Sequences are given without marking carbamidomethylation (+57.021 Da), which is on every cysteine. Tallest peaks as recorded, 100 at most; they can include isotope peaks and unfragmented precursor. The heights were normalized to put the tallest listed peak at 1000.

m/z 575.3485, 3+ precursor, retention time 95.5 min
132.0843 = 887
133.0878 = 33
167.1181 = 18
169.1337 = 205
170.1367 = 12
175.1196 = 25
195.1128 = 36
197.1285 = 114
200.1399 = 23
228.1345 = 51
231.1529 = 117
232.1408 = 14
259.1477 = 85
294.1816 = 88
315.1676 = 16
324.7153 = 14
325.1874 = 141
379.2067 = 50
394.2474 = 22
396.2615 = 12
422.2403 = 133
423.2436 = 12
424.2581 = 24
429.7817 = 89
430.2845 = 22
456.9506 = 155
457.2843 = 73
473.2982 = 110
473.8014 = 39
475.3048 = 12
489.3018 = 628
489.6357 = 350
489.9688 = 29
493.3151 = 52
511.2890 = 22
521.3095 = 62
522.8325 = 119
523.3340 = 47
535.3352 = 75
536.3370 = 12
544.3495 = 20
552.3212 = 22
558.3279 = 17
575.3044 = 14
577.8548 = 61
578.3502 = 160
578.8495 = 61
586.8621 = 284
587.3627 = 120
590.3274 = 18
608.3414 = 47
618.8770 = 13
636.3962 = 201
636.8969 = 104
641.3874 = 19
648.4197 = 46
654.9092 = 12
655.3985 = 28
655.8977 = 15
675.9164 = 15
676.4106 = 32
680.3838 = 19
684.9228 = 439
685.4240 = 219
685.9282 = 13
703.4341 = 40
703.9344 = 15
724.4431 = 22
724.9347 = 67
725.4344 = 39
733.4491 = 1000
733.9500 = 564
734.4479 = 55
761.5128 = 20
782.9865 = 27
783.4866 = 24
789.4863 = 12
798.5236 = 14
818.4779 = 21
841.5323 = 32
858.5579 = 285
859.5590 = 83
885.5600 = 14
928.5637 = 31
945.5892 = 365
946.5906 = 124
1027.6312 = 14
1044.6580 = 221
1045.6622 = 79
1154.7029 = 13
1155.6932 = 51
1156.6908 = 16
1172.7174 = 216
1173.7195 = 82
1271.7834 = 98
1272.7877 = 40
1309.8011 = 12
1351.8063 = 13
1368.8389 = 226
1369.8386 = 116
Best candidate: [Dimethyl]-MVPPVQVSPLIK[Dimethyl]FGR, highly likely, 90%
Chemical formula: C82H138N20O18S
Error: +1.0 ppm
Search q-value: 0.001
Source protein: ATP synthase F(0) complex subunit e, mitochondrial (Atp5me, Q06185)
Protein's organism: Mus musculus
Neutral mass: 1723.024 Da
Residues whose order the peaks leave open: P9-L10
Annotation: 132.0843: a1; 133.0878: a1 iso1; 167.1181: internal PP-CO; 169.1337: internal VP-CO; 170.1367: internal VP-CO iso1; 175.1196: y1; 195.1128: internal PP; 197.1285: internal VP; 200.1399: internal VQ-CO; 228.1345: internal VQ; 231.1529: a2; 232.1408: y2; 259.1477: b2; 294.1816: internal VPP; 315.1676: internal QVS; 324.7153: y5^2; 325.1874: internal PVQ; 379.2067: y3; 422.2403: internal PPVQ; 423.2436: internal PPVQ iso1; 424.2581: internal PVQV; 429.7817: y7^2; 430.2845: y7^2 iso1; 456.9506: y12^3; 457.2843: y12^3 iso1; 473.2982: y8^2; 473.8014: y8^2 iso1; 489.3018: y13^3; 489.6357: y13^3 iso1; 489.9688: y13^3 iso2; 511.2890: internal PVQVS; 521.3095: internal PPVQV; 522.8325: y9^2; 523.3340: y9^2 iso1; 535.3352: y4; 536.3370: y4 iso1; 552.3212: b5; 577.8548: y10-H2O^2; 578.3502: y10-NH3^2; 578.8495: y10-NH3^2 iso1; 586.8621: y10^2; 587.3627: y10^2 iso1; 608.3414: internal PPVQVS; 636.3962: y11^2; 636.8969: y11^2 iso1; 648.4197: y5; 675.9164: y12-H2O^2; 676.4106: y12-NH3^2; 680.3838: b6; 684.9228: y12^2; 685.4240: y12^2 iso1; 685.9282: y12^2 iso2; 724.4431: y13-H2O^2; 724.9347: y13-NH3^2; 725.4344: y13-NH3^2 iso1; 733.4491: y13^2; 733.9500: y13^2 iso1; 734.4479: y13^2 iso2; 782.9865: y14^2; 783.4866: y14^2 iso1; 841.5323: y7-NH3; 858.5579: y7; 859.5590: y7 iso1; 928.5637: y8-NH3; 945.5892: y8; 946.5906: y8 iso1; 1027.6312: y9-NH3; 1044.6580: y9; 1045.6622: y9 iso1; 1154.7029: y10-H2O; 1155.6932: y10-NH3; 1156.6908: y10-NH3 iso1; 1172.7174: y10; 1173.7195: y10 iso1; 1271.7834: y11; 1272.7877: y11 iso1; 1351.8063: y12-NH3; 1368.8389: y12; 1369.8386: y12 iso1

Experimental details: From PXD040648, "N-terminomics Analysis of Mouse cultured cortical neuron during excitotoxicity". The sample was prepared from Mus musculus. The study asks which neuronal proteins are proteolytically processed during glutamate-induced excitotoxicity, using N-terminomics (TAILS) on cultured mouse cortical neurons. Untreated neurons and neurons treated with 100 µM glutamate, with or without 20 µM calpeptin, for 30 or 240 min were differentially dimethyl-labelled and combined 1:1, in three biological replicates. These runs appear to be fractions of a calpeptin plus glutamate, 240 min, replicate 3 mix. Conditions of this sample: strain: C57BL/6; material: primary cortical neurons (embryonic, 7 days in vitro); medium: neurobasal medium with B27; extract: N-terminal peptide enrichment (TAILS); fraction: fraction 1. Cleavage enzyme: trypsin. How were the spectra acquired? On LTQ Orbitrap, using HCD.